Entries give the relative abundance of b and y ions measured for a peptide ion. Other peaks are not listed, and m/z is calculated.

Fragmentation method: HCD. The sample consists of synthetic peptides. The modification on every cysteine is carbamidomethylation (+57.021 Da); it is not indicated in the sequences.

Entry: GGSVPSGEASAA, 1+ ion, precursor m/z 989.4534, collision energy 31
202.082 4 b3
248.124 1 y3
301.151 4 b4
671.299 17 b8
689.310 100 y8
742.337 4 b9
788.378 3 y9
829.369 2 b10
900.406 4 b11

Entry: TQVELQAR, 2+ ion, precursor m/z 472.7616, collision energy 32
175.119 7 y1
230.114 44 b2
246.156 6 y2
329.182 6 b3
374.215 9 y3
487.299 28 y4
616.341 51 y5
715.410 100 y6
843.468 4 y7

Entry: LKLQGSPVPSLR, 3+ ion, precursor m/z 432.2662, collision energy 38
175.119 16 y1
236.648 11 y4++
242.186 4 b2
288.203 4 y2
314.195 1 b6++
355.270 1 b3
375.235 16 y3
472.288 100 y4
571.356 2 y5
591.354 2 y11++
627.382 11 b6
668.409 7 y6

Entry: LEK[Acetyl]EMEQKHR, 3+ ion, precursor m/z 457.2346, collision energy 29
156.593 3 y2++
175.119 28 y1
243.134 14 b2
284.669 2 y4++
312.178 32 y2
413.239 10 b3
414.711 11 y6++
440.273 15 y3
479.232 19 y7++
542.282 1 b4
564.285 100 y8++
568.331 20 y4
628.806 71 y9++
697.374 14 y5
828.414 22 y6
957.457 20 y7

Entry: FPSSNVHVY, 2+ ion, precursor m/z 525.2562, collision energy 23
182.081 69 y1
245.128 16 b2
281.150 15 y2
332.160 3 b3
385.185 23 b7++
403.196 3 y7++
418.208 7 y3
419.193 2 b4
434.719 66 b8++
451.722 100 y8++
517.277 20 y4
631.320 4 y5
632.304 4 b6
718.352 6 y6
769.363 23 b7
805.384 37 y7
902.437 13 y8